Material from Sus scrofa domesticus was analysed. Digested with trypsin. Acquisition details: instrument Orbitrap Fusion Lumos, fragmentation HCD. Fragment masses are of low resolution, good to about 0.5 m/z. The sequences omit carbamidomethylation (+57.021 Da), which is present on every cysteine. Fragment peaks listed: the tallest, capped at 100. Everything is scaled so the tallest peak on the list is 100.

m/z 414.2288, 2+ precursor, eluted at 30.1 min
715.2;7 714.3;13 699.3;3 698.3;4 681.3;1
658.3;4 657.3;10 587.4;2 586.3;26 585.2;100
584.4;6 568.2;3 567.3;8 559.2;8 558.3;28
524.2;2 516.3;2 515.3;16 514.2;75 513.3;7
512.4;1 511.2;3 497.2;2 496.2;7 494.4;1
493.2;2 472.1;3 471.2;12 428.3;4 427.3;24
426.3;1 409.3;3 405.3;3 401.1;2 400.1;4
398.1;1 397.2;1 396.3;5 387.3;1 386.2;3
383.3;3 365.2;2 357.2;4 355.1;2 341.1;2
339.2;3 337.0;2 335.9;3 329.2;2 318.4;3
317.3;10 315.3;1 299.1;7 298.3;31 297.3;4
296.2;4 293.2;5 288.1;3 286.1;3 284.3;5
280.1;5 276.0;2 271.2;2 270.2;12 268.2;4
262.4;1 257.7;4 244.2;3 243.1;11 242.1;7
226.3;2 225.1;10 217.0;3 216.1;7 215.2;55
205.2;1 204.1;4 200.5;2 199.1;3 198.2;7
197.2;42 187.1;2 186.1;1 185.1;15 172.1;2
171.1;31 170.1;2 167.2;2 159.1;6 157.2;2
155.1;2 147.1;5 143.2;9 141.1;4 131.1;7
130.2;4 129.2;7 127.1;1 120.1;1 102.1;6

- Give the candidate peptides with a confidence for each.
  ELASELR(+10) (almost certain)

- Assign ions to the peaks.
  - y5, 585.2
- y4, 514.2
- a2, 215.2
- y2, 298.3
- y5 iso1, 586.3
- y3, 427.3
- y4 iso1, 515.3
- y1, 185.1
- b2, 243.1
- b2-18, 225.1
- y5-18, 567.3
- a1, 102.1
- y3 iso1, 428.3
- b3-18, 296.2
- y3-18, 409.3
- b4-18, 383.3
- a3, 286.1

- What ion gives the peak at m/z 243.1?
  The m/z 243.1 peak is b2, meaning the first 2 residues (EL), charge 1+.

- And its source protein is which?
  Thrombospondin-1 (THBS1, A0A8D1EM25), residues 427 to 433 (not unique: other genes encoding it, 2).

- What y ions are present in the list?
  y1, y2, y3, y4 and y5.